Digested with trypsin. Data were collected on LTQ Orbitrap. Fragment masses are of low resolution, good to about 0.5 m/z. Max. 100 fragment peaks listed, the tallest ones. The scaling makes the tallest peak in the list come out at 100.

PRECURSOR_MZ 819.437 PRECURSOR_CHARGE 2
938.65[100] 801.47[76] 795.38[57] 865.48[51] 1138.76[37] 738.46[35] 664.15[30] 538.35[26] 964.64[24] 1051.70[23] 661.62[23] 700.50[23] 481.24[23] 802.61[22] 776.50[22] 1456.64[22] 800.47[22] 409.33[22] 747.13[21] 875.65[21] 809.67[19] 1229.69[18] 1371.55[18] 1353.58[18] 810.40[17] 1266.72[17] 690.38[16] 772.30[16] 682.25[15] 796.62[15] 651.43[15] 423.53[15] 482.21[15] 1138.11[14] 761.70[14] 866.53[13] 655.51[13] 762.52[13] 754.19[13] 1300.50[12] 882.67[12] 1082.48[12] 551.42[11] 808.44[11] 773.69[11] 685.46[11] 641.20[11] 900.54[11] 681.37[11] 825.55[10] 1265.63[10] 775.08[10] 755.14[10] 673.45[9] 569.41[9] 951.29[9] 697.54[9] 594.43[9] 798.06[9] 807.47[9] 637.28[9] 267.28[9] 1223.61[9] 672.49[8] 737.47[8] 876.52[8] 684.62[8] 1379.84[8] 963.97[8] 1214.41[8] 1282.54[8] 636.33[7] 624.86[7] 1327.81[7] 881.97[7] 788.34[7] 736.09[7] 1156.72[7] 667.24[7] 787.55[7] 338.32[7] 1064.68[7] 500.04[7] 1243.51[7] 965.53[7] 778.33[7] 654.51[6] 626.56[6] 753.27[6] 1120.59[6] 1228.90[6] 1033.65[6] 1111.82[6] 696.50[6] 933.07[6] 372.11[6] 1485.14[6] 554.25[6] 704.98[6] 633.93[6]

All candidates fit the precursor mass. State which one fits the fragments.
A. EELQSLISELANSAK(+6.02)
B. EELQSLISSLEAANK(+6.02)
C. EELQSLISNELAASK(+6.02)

Choice B, EELQSLISSLEAANK(+6.02).

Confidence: 0.99
Peak identities:
938.65  y9
1138.76  y11
738.46  y7
538.35  y5
1051.70  y10
700.50  b6
409.33  y4
1229.69  b11
810.40  precursor-H2O^2
1266.72  y12
651.43  y6
808.44  y8-NH3
900.54  b8
825.55  y8
569.41  b5-H2O
807.47  y8-H2O
267.28  y2
672.49  a6
1379.84  y13
338.32  y3
1033.65  y10-H2O
372.11  b3
633.93  y12^2